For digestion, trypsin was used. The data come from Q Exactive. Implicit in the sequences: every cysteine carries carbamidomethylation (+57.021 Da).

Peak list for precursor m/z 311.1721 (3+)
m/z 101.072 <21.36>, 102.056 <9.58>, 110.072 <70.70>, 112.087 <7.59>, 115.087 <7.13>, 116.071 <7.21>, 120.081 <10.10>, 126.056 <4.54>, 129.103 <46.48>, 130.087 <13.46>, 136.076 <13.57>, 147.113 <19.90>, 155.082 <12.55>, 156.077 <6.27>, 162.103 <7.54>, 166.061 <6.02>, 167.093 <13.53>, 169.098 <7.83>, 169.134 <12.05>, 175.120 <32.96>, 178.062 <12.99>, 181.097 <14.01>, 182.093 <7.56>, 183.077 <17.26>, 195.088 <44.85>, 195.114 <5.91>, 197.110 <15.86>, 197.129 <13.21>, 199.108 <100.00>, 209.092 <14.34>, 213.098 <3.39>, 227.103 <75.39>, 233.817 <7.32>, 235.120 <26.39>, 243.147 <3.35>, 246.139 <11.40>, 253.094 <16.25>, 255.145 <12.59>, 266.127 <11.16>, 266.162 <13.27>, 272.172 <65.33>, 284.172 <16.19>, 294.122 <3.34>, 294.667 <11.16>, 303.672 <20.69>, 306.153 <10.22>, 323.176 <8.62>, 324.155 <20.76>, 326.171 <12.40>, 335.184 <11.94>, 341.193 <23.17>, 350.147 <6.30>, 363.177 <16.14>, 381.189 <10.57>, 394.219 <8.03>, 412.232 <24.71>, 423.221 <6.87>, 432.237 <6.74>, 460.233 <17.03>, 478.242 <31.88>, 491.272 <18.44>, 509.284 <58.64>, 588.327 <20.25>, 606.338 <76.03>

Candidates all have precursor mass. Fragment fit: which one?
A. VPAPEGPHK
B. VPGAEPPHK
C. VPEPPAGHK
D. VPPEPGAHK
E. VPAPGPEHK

Result: C, VPEPPAGHK. The number of matched b and y ions is 3 for A, 3 for B, 11 for C, 7 for D and 3 for E.

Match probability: 0.99
Fragment matches: y6 = 606.34 | H immonium = 110.07 | y5 = 509.28 | y1-H2O = 129.10 | y4 = 412.23 | y3 = 341.19 | PEP internal = 324.16 | y6++ = 303.67 | y1 = 147.11 | PPAGH internal = 460.23 | y2 = 284.17 | PAGH internal = 363.18 | y1-NH3 = 130.09 | y2-H2O = 266.16 | b2 = 197.13 | y5++ = 255.15 | b3 = 326.17 | a2 = 169.13 | AGH internal = 266.13 | E immonium = 102.06 | y4-H2O = 394.22 | b4 = 423.22